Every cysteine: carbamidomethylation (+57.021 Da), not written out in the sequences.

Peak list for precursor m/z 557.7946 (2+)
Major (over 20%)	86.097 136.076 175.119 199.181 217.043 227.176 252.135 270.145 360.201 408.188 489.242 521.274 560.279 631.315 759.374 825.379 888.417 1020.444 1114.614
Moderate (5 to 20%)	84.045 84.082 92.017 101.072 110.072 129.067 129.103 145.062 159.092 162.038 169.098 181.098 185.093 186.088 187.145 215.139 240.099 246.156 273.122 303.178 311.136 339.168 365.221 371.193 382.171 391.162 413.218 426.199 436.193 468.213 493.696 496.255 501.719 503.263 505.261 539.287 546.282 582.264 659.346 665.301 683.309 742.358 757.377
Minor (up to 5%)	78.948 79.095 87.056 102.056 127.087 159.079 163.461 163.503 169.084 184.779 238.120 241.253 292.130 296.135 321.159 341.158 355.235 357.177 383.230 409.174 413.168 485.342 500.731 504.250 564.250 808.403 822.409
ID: LLEQAAEGGAR
Certainty: 99%
PTMs: none | Formula: C46H79N15O17 | Calculated monoisotopic mass: 1113.5778 Da | Mass error: -2.9 ppm | Cleavages seen: 9 of 10 | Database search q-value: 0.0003 | Order not shown by the fragments: none
Ions assigned: 84.045 -> immonium E-18 | 86.097 -> immonium L/I | 101.072 -> immonium Q | 102.056 -> immonium E | 129.067 -> internal-GA | 175.119 -> y1 | 186.088 -> internal-GGA | 199.181 -> a2 | 227.176 -> b2 | 246.156 -> y2 | 303.178 -> y3 | 360.201 -> y4 | 371.193 -> internal-LEQ | 489.242 -> y5 | 560.279 -> y6 | 631.315 -> y7 | 759.374 -> y8 | 888.417 -> y9

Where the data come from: Taxon: Pseudomonas aeruginosa BWHPSA046. Recorded for this sample: strain: PAO1; material: total cell lysate; extract: streptavidin enrichment of desthiobiotin-clicked proteins. The peptides result from digestion with trypsin. Spectrometer: Q Exactive Plus. Fragment m/z values are singly charged equivalents where a charge could be assigned, and as recorded otherwise.